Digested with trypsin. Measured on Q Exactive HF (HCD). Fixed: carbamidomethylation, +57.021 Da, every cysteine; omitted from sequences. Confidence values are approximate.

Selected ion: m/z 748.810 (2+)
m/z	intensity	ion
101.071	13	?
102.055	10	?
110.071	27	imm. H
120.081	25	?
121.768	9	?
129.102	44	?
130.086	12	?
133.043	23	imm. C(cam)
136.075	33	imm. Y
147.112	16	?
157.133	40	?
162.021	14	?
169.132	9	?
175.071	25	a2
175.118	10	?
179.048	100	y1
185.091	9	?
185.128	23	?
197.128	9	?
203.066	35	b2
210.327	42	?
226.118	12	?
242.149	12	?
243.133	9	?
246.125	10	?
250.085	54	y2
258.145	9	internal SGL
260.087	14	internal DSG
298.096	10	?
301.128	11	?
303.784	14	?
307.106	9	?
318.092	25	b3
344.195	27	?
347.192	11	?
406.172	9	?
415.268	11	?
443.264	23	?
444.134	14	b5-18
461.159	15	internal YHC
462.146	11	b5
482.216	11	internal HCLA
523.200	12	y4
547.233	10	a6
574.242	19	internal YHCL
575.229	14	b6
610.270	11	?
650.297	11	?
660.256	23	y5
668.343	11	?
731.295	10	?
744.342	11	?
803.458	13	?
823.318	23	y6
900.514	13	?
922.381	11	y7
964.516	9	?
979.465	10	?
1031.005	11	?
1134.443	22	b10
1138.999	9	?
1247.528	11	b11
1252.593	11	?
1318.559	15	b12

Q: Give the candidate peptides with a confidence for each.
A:
1) SDDSGLVYHCLAC: firm, 99%

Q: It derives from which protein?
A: Lethal(2) giant larvae protein homolog 1-like isoform X1 (LOC116296285, A0A6P8I5D4, Actinia tenebrosa), residues 840 to 852.

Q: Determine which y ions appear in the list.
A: y1, y2, y4, y5, y6 and y7.